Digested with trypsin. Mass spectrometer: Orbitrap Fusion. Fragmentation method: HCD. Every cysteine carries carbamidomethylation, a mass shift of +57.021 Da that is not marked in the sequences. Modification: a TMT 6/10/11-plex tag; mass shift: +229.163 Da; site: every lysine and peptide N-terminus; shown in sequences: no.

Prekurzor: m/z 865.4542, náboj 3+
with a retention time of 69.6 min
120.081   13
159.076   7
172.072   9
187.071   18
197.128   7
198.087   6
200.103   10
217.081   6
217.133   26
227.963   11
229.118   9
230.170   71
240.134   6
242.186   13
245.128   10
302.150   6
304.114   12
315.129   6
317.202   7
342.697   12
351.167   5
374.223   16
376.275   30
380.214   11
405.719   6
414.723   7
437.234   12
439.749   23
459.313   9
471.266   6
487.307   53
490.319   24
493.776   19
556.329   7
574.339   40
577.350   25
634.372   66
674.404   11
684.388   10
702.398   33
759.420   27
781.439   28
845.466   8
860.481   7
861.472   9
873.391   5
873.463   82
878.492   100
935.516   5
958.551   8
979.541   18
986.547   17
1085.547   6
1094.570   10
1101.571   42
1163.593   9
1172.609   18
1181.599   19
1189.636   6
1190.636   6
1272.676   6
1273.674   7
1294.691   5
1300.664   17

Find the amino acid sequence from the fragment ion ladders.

The precursor's neutral mass is 2593.341 Da, given m/z 865.4542 and charge 3+.

y ions: C-terminus first, starting mass water plus a proton (19.018):
y1 376.275: +357.257 = K(+229.16)
y2 490.319: +114.044 = N
y3 577.350: +87.031 = S
y4 634.372: +57.022 = G
y5 781.439: +147.067 = F
y6 878.492: +97.053 = P
y7 979.541: +101.049 = T
y8 1094.570: +115.029 = D
y9 1181.599: +87.029 = S
y10 1294.691: +113.092 = L/I
Last y ion to whole peptide (MH+): 1299.66 = a gap that this step does not resolve

With a proton (1.007) as the starting point, the b ladder from the N-terminus reads:
b1 317.202: +316.195 = S with the terminal +229.16
b2 374.223: +57.021 = G
b3 487.307: +113.084 = L/I
b4 574.339: +87.032 = S
b5 702.398: +128.059 = Q
b6 759.420: +57.022 = G
b7 873.463: +114.043 = N
b8 986.547: +113.084 = L/I
b9 1101.571: +115.024 = D
b10 1172.609: +71.038 = A
b11 1300.664: +128.055 = Q

Match = SGLSQGNIDAQLSDTPFGSNK, mass (calc.) = 2593.339 Da. The ladders do not distinguish L from I.

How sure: confident
Identified fragments:
y6 878.492
b7 873.463
cleaved tag 230.170
y4 634.372
b3 487.307
b9 1101.571
b4 574.339
b5 702.398
y1 376.275
y5 781.439
b6 759.420
int. PF-CO 217.133
y3 577.350
y2 490.319
y6²⁺ 439.749
y9 1181.599
b10 1172.609
y7 979.541
int. DA 187.071
b11 1300.664
b8 986.547
b2 374.223
imm F 120.081
int. SDT 304.114
a5 674.404
b5-H2O 684.388
y8 1094.570
int. AQ 200.103
int. PF 245.128
y9-H2O 1163.593
int. GN 172.072
a3 459.313
y6-NH3 861.472
int. ID 229.118
a7 845.466
a8 958.551
y6-H2O 860.481
int. DA-CO 159.076
b1 317.202
b4-H2O 556.329
a11 M+1 1273.674
a11 1272.676
int. PFG 302.150
int. DT 217.081
int. DAQ 315.129
y10 1294.691